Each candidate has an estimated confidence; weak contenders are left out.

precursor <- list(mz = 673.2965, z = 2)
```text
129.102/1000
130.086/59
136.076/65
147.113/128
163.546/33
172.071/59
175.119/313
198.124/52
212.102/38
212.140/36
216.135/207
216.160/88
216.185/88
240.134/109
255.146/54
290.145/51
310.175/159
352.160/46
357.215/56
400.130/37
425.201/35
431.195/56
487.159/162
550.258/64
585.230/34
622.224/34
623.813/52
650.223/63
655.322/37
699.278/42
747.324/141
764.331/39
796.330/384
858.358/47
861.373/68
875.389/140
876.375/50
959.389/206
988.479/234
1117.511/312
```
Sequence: GNSKYPNC(cam)DYK
Probability correct: 99%
Modifications: carbamidomethylation on C8; Theoretical neutral mass: 1344.5769 Da; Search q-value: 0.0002; Residues the ladder does not order: G1-N2, S3-K4
Identified fragments: 129.102 (y1-H2O), 796.330 (y6), 959.389 (y7), 487.159 (PNC(cam)D internal), 310.175 (y2), 147.113 (y1), 136.076 (Y immonium), 550.258 (b5), 650.223 (PNC(cam)DY internal), 130.086 (y1-NH3), 172.071 (b2), 699.278 (y5), 425.201 (y3), 585.230 (y4)

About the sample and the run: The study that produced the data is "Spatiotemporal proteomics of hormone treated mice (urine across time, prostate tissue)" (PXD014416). The sample analysed here came from Mus musculus. The sample: material: prostate; treatment: untreated; time: 8 weeks. Protease for the digest: trypsin. Instrument: Q Exactive (fragmentation by HCD).